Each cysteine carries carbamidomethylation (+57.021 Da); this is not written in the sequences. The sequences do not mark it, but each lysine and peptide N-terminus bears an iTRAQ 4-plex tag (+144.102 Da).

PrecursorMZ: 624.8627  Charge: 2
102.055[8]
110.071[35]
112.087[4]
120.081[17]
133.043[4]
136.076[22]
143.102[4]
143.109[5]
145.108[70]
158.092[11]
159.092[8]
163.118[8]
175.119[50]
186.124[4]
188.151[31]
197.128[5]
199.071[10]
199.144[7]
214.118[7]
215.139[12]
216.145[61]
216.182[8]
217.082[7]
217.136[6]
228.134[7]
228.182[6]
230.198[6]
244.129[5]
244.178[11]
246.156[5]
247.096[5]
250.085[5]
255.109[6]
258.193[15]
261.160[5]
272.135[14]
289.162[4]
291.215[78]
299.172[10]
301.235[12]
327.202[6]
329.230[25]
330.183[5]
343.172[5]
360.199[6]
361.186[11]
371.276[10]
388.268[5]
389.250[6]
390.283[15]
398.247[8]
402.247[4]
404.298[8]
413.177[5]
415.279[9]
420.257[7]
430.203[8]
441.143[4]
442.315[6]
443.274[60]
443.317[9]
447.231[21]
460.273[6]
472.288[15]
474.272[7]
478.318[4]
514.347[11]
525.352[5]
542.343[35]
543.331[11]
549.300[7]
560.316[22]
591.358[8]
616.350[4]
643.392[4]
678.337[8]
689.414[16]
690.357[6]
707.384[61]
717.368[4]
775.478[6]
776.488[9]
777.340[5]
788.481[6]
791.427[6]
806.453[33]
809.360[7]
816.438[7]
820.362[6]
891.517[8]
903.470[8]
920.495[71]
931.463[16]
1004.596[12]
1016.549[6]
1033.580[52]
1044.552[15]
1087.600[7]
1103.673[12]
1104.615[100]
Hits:
1. AINVFISANR: 0.99
PTMs: only the fixed ones | Molecular formula: C53[13C]3H93N16[15N]O15 | Monoisotopic mass: 1247.7108 Da | Share of listed intensity explained: 53% | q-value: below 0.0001 | Protein match: Programmed cell death protein 10 (Pdcd10, Q8VE70) | Residues: 187-196
Fragment matches: 175.12: y1 | 289.16: y2 | 360.20: y3 | 447.23: y4 | 560.32: y5 | 707.38: y6 | 806.45: y7 | 920.50: y8 | 1033.58: y9 | 216.15: b1 | 329.23: b2 | 443.27: b3 | 542.34: b4 | 689.41: b5 | 158.09: y1-17 | 272.14: y2-17 | 343.17: y3-17 | 430.20: y4-17 | 690.36: y6-17 | 903.47: y8-17 | 1016.55: y9-17 | 188.15: a1 | 301.24: a2 | 415.28: a3 | 514.35: a4 | 616.35: parent-17^2 | 186.12: internal-NV-28 | 214.12: internal-NV | 228.13: internal-IN | 261.16: internal-FI | 327.20: internal-INV | 361.19: internal-NVF | 474.27: internal-INVF | 112.09: immonium R-17 | 120.08: immonium F | 145.11: tag ion

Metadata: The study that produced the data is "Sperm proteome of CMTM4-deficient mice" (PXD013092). In terms of species, the sample is from Mus musculus. Experimental condition: material: sperm; itraq mix: Cmtm4 knockout and wild type. The digest was prepared with trypsin. The instrument in this experiment was Q Exactive.